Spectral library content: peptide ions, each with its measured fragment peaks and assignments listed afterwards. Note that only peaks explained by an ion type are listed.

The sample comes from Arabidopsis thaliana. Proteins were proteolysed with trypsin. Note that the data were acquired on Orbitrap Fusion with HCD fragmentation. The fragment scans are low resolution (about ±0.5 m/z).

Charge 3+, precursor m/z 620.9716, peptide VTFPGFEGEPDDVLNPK
201.3:101 b2
244.2:408 y2
330.2:76 b3-H2O
358.4:110 y3
449.3:999 y8²⁺
471.3:129 y4
570.6:129 y5
631.5:74 b6-H2O
685.5:218 y6
757.4:98 y14²⁺
800.6:362 y7
801.5:89 y7 isotope
835.6:73 b8
897.6:525 y8
964.7:95 b9
Reliability: 0.99

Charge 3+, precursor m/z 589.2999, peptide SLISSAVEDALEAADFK
201.0:674 b2
294.2:520 y2
314.2:346 b3
401.1:334 b4
480.2:343 y4
551.4:797 y5
552.2:262 y5 isotope
559.3:191 b6
658.5:191 b7
680.4:999 y6
681.3:181 y6 isotope
864.5:390 y8
973.5:246 b10
1108.5:176 y10
1207.7:250 y11
Reliability: 0.99

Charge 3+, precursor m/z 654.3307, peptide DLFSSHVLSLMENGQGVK
229.2:420 b2
303.2:297 y3
432.1:143 y8²⁺
488.4:349 y5
602.4:634 y6
671.4:243 b12-H2O²⁺
687.4:279 b6
688.4:142 b6 isotope
706.7:211 y13²⁺
713.5:174 y7-H2O
714.5:289 y7-NH3
731.5:999 y7
758.5:241 a7
786.5:548 b7
787.4:199 b7 isotope
845.6:141 y8-NH3
862.6:643 y8
867.0:263 y16²⁺
871.7:137 a8
899.6:302 b8
968.7:621 b9-H2O
969.6:386 b9-H2O isotope
975.7:193 y9
986.7:429 b9
987.7:222 b9 isotope
1062.7:456 y10
1081.7:508 b10-H2O
1082.8:304 b10-H2O isotope
1099.7:126 b10
1175.8:412 y11
1176.7:338 y11 isotope
1274.9:146 y12
Reliability: 0.99

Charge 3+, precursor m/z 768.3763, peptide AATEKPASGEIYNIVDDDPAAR
355.2:51 b4-H2O
373.3:55 b4
414.3:883 y4
415.4:172 y4 isotope
472.1:108 b10²⁺
501.5:48 b5
519.4:44 b11-H2O²⁺
528.6:95 b11²⁺
529.4:173 y5
644.4:229 y6
645.3:96 y6 isotope
667.0:71 b13²⁺
723.4:87 b14²⁺
759.5:596 y7
760.5:296 y7 isotope
858.5:999 y8
859.6:473 y8 isotope
942.7:528 b10
943.6:262 b10 isotope
971.7:198 y9
972.7:113 y9 isotope
1037.7:52 b11-H2O
1055.8:454 b11
1056.8:281 b11 isotope
1085.8:174 y10
1086.8:152 y10 isotope
1218.8:47 b12
1248.8:86 y11
1249.9:57 y11 isotope
1332.9:89 b13
Reliability: 0.99

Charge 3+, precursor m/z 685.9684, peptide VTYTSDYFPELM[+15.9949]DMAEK
346.3:250 b3-H2O
538.0:134 b9²⁺
540.6:999 y9²⁺
602.3:119 b10²⁺
667.5:211 b6
740.5:312 y6
853.5:255 y7
982.7:172 y8
1079.7:672 y9
1080.6:560 y9 isotope
Reliability: 0.90
Could also be: VTYTSDYFPELMDM[+15.9949]AEK (prob. 0.10)

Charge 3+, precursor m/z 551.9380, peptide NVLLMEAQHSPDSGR
214.2:643 b2
319.3:490 y3
327.2:588 b3
378.3:169 y7²⁺
477.8:308 y9²⁺
531.4:733 y5
532.3:116 y5 isotope
533.3:357 y10-H2O²⁺
542.3:385 y10²⁺
618.4:612 y6
619.3:228 y6 isotope
655.4:246 y12-H2O²⁺
664.5:728 y12²⁺
712.0:272 b13²⁺ or y13-H2O²⁺
720.9:999 y13²⁺
737.5:107 y7-H2O
755.4:801 y7
756.4:461 y7 isotope
883.6:391 y8
884.7:153 y8 isotope
954.8:355 y9
1083.7:442 y10
1084.8:193 y10 isotope
Reliability: 0.99